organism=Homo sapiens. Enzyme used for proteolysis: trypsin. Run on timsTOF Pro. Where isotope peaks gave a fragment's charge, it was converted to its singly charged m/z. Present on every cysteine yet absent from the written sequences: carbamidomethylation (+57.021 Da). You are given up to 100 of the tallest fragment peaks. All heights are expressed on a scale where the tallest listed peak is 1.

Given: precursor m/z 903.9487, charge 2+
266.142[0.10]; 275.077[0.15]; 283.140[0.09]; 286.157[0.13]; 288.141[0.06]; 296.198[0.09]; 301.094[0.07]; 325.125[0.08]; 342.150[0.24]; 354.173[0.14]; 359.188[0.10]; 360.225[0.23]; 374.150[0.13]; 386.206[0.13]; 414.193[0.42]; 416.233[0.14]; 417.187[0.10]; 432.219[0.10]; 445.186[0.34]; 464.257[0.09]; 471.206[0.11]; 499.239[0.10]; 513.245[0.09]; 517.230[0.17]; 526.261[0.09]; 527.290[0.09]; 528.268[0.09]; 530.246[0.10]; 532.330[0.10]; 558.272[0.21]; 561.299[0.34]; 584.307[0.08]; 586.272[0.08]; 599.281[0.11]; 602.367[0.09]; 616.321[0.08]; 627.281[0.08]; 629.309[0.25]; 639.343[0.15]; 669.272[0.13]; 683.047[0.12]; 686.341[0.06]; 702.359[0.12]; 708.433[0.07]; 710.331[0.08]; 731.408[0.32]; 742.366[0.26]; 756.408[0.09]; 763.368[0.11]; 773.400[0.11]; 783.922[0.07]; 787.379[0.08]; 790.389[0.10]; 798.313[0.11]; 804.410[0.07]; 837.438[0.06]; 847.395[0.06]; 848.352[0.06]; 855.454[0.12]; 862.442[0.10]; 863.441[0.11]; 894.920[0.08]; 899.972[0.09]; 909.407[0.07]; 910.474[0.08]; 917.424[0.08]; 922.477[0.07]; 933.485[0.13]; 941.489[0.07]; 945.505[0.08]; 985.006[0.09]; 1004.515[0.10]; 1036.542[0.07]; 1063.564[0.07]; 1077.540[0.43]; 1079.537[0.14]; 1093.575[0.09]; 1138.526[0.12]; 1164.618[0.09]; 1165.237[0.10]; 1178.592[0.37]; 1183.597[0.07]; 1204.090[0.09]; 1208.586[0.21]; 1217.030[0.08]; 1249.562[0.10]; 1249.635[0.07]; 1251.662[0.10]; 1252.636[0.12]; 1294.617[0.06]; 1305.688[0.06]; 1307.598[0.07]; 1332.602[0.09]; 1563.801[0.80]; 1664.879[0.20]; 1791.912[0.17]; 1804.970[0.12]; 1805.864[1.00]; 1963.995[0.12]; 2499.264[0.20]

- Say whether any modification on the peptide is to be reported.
  No, nothing to report.

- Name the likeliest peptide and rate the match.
  GGCVALATGSAMGLWEVK [99%]

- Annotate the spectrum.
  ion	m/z
b3	275.077
b4	374.150
b5	445.186
b6	558.272
y4	561.299
y12-H2O²⁺	616.321
b7	629.309
y6	731.408
b9	787.379
y7	862.442
y8	933.485
y10	1077.540
y11	1178.592
y12	1249.635